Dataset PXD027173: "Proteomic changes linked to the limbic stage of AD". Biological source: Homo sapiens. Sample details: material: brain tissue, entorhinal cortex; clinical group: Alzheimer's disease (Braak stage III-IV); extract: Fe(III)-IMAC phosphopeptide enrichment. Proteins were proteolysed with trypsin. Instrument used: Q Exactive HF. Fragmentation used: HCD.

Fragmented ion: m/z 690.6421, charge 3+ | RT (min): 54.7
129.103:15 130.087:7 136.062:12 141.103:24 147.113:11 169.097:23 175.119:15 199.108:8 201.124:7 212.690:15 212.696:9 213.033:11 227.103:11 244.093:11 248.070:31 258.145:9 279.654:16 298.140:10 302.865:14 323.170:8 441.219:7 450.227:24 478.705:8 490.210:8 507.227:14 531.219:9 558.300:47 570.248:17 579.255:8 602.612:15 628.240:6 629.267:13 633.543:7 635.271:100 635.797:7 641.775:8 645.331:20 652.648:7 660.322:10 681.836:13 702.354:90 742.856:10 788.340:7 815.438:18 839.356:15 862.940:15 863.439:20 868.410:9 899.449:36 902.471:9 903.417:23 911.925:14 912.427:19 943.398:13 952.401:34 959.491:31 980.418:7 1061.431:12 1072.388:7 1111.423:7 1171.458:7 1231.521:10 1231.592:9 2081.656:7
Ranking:
1. SC[Carbamidomethyl]SIDRS[Phospho]PGAGSLGSPASQR [high, 98%]
Theoretical neutral mass: 2068.8997 Da | Mass error: +2.3 ppm | Bond coverage: 9 of 19 | Protein's organism: Homo sapiens | Precursor neutral mass: 2068.904 Da
Peaks accounted for:
  175.119 y1+
  248.070 b2+
  258.145 int GSL
  279.654 y5++
  323.170 y6++
  507.227 b10-H3PO4++
  558.300 y5+
  579.255 b12-H3PO4++
  628.240 b12++
  635.797 b13-H3PO4++
  645.331 y6+
  702.354 y7+
  788.340 b7-H3PO4+
  815.438 y8+
  862.940 y18-H3PO4++
  863.439 y18-H3PO4++ iso1
  868.410 y17++
  902.471 y9+
  903.417 y18-NH3++
  911.925 y18++
  912.427 y18++ iso1
  959.491 y10+
  1111.423 b10+